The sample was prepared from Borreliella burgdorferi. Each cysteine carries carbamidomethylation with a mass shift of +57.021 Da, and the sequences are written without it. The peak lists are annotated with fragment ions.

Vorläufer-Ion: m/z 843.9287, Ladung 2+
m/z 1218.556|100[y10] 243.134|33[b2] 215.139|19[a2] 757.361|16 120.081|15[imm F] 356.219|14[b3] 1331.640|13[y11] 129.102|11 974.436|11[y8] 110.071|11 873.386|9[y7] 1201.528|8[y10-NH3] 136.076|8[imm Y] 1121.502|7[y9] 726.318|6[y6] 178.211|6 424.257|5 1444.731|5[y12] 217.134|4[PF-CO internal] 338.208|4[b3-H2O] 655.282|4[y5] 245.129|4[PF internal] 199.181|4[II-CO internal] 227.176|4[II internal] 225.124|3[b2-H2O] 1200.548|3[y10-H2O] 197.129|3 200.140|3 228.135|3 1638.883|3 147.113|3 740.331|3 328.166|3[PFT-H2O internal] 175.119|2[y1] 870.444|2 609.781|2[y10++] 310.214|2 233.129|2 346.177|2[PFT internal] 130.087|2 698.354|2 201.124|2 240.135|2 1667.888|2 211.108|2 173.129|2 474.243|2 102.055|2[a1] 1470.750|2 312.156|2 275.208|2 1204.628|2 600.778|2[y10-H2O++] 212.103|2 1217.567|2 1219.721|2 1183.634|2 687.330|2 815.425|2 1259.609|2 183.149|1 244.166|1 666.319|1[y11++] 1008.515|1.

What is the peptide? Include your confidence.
{"EIILPFTFAN[+0.9840]SYN[+0.9840]R": "90%"}